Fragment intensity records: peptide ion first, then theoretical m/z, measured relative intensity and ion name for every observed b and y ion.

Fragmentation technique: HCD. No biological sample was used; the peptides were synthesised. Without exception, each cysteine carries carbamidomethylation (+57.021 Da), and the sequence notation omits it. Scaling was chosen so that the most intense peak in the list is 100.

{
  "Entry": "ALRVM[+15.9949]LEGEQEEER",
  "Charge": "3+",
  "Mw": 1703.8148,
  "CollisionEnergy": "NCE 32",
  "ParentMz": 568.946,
  "mz": [175.12, 185.13, 304.16, 341.23, 350.71, 410.18, 433.20, 440.30, 562.25, 587.33, 690.31, 700.42, 760.85, 819.35, 829.46, 876.37, 886.48, 1005.41, 1015.52],
  "intensity": [35, 6, 38, 18, 9, 9, 41, 12, 65, 74, 71, 41, 6, 12, 32, 100, 26, 18, 15],
  "ann": ["y1+", "b2+", "y2+", "b3+", "b6++", "y6++", "y3+", "b4+", "y4+", "b5+", "y5+", "b6+", "y12++", "y6+", "b7+", "y7+", "b8+", "y8+", "b9+"]
}

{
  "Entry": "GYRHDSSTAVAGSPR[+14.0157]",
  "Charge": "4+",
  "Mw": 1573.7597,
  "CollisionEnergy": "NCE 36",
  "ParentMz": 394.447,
  "mz": [143.60, 187.11, 189.13, 257.63, 286.19, 315.14, 358.66, 373.22, 377.19, 402.18, 430.24, 452.70, 488.22, 501.28, 514.25, 600.35, 629.28, 716.31, 803.34, 904.39, 975.43],
  "intensity": [6, 2, 30, 7, 39, 38, 75, 16, 12, 19, 100, 18, 14, 84, 14, 3, 28, 16, 8, 7, 12],
  "ann": ["y2++", "y3++", "y1+", "b4++", "y2+", "b5++", "b6++", "y3+", "b3+", "b7++", "y4+", "b8++", "b9++", "y5+", "b4+", "y6+", "b5+", "b6+", "b7+", "b8+", "b9+"]
}

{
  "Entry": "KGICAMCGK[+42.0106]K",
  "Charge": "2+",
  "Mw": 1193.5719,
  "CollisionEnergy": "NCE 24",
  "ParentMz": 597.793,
  "mz": [147.11, 186.12, 299.21, 317.22, 374.24, 459.24, 505.24, 524.74, 530.28, 533.75, 534.27, 661.32, 665.31, 736.35, 821.35, 878.37, 896.38, 1009.46, 1048.47, 1066.48],
  "intensity": [29, 8, 19, 9, 12, 7, 5, 3, 11, 3, 17, 10, 15, 24, 10, 8, 45, 15, 38, 100],
  "ann": ["y1+", "b2+", "b3+", "y2+", "y3+", "b4+", "y8++", "b9++", "b5+", "y9++", "y4+", "b6+", "y5+", "y6+", "b7+", "b8+", "y7+", "y8+", "b9+", "y9+"]
}

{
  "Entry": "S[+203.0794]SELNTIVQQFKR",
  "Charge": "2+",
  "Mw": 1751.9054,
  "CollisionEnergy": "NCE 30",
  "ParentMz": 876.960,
  "mz": [175.12, 303.21, 450.28, 510.30, 567.32, 578.34, 623.87, 688.39, 706.40, 731.90, 805.47, 918.55, 1019.60, 1133.64, 1246.73, 1375.77],
  "intensity": [25, 11, 14, 6, 21, 22, 32, 23, 54, 8, 100, 48, 47, 59, 18, 5],
  "ann": ["y1+", "y2+", "y3+", "y8++", "y9++", "y4+", "y10++", "y11++", "y5+", "y12++", "y6+", "y7+", "y8+", "y9+", "y10+", "y11+"]
}

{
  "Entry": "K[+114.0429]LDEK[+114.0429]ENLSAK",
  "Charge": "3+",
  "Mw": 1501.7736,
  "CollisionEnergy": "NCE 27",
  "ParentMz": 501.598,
  "mz": [147.11, 218.15, 305.18, 356.23, 418.27, 421.72, 452.25, 471.26, 486.24, 516.77, 532.31, 543.26, 574.28, 599.81, 600.30, 630.83, 643.32, 661.35],
  "intensity": [46, 26, 79, 33, 38, 25, 36, 40, 26, 22, 87, 18, 51, 12, 35, 10, 18, 100],
  "ann": ["y1+", "y2+", "y3+", "b2+", "y4+", "b5++", "y7++", "b3+", "b6++", "y8++", "y5+", "b7++", "y9++", "b8++", "b4+", "y10++", "b9++", "y6+"]
}